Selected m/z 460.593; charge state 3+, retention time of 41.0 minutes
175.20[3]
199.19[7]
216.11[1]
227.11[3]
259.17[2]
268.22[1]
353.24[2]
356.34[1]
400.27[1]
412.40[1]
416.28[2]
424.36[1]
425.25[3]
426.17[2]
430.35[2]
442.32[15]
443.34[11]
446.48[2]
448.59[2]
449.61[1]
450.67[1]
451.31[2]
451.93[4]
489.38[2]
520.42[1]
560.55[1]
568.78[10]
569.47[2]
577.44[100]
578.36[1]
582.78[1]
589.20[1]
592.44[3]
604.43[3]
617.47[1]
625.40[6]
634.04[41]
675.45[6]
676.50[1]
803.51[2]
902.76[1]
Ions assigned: {"y5": 604.43, "y6 +A": 675.45, "y7 +Q": 803.51, "y8^2+ +V": 451.93, "y11^2+ +INH": 634.04, "b2 +II": 227.11, "a2": 199.19, "y10-NH3^2+ or y10-H2O^2+": 568.78, "b5 or y10^2+": 577.44, "y6 iso1": 676.50}
Candidate peptides:
- IINHVQADQITK [near certain]
Calculated monoisotopic mass: 1378.7569 Da
Cleavages seen: 6 of 11
Observed mass: 1378.757 Da

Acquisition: Derived from Staphylococcus aureus subsp. aureus str. Newman. Digestion protease: trypsin. For these spectra the fragmentation method was CID. Fragment tolerance: 0.5 m/z.